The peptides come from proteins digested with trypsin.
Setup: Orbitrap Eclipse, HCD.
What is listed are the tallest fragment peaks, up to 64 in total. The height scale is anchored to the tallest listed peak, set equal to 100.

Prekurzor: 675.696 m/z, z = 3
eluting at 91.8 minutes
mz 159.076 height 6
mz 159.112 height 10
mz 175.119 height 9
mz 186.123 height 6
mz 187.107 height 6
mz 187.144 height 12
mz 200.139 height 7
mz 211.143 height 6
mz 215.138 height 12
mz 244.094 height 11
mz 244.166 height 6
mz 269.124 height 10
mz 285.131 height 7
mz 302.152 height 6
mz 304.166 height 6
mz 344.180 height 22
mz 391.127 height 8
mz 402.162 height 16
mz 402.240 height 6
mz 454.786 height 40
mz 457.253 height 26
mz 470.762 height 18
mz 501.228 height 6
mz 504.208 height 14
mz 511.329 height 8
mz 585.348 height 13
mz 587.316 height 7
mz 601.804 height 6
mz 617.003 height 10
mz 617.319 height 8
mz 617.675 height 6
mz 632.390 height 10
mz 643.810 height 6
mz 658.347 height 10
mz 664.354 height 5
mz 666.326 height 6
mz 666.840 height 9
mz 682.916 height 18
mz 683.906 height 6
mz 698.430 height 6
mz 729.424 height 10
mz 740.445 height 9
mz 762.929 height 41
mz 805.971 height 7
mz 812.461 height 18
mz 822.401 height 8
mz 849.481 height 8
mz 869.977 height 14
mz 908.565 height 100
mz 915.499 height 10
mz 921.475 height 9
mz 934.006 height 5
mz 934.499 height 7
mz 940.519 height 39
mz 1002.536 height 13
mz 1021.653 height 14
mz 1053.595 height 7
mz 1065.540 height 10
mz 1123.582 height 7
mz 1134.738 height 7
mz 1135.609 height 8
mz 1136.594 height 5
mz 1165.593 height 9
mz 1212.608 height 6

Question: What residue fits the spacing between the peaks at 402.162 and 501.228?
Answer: Subtraction gives 99.066, which matches the residue mass of valine (V) (99.068).

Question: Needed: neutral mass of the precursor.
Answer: 2024.066 Da, from (m/z − 1.00728) × 3.

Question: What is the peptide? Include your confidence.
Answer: GTQDVC[+57.0215]TELLPLIKPQGR
Probability: 0.99

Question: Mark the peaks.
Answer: 159.076 -> b2; 175.119 -> y1; 211.143 -> int LP; 244.094 -> int QD; 269.124 -> b3-H2O; 344.180 -> int TEL; 391.127 -> int C[+57.0215]TE; 402.162 -> b4; 454.786 -> y8++; 457.253 -> y4; 501.228 -> b5; 504.208 -> int C[+57.0215]TEL; 511.329 -> y9++; 585.348 -> y5; 632.390 -> y11++; 682.916 -> y12++; 698.430 -> y6; 762.929 -> y13++; 812.461 -> y14++; 869.977 -> y15++; 908.565 -> y8; 934.006 -> y16++; 934.499 -> y16++ isotope; 1021.653 -> y9; 1134.738 -> y10

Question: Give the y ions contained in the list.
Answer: y1, y4, y5, y6, y8, y9, y10, y11, y12, y13, y14, y15 and y16.

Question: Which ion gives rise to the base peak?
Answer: Ion: y8. m/z: 908.565. Corresponds to the last 8 residues (PLIKPQGR), charge 1+.